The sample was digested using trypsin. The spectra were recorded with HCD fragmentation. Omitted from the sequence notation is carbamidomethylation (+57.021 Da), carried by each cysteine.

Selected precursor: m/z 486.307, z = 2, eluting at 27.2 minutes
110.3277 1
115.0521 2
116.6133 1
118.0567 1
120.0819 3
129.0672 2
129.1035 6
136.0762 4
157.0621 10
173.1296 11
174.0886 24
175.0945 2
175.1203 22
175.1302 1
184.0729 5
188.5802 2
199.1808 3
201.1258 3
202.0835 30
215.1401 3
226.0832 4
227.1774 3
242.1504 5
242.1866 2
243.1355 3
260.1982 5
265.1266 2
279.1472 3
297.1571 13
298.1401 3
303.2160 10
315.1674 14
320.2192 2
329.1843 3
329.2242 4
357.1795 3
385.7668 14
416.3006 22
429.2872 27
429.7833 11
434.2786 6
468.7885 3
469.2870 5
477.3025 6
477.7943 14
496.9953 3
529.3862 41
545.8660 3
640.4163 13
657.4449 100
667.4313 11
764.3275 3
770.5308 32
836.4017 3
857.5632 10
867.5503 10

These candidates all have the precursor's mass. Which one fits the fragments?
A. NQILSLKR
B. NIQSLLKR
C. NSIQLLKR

(C)
In terms of matched b and y ions, the counts are 5 for A, 6 for B and 12 for C.

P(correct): 0.99
Matched peaks: {"173.1296": "internal SI-CO", "174.0886": "a2", "175.1203": "y1", "184.0729": "b2-H2O", "199.1808": "internal LL-CO", "201.1258": "internal SI", "202.0835": "b2", "227.1774": "internal LL", "242.1504": "internal IQ", "242.1866": "internal LK", "297.1571": "b3-H2O", "298.1401": "b3-NH3", "303.2160": "y2", "315.1674": "b3", "329.1843": "internal SIQ", "329.2242": "y5 2+", "385.7668": "y6 2+", "416.3006": "y3", "429.2872": "y7 2+", "477.3025": "precursor-H2O 2+", "477.7943": "precursor-NH3 2+", "529.3862": "y4", "640.4163": "y5-NH3", "657.4449": "y5", "770.5308": "y6", "857.5632": "y7"}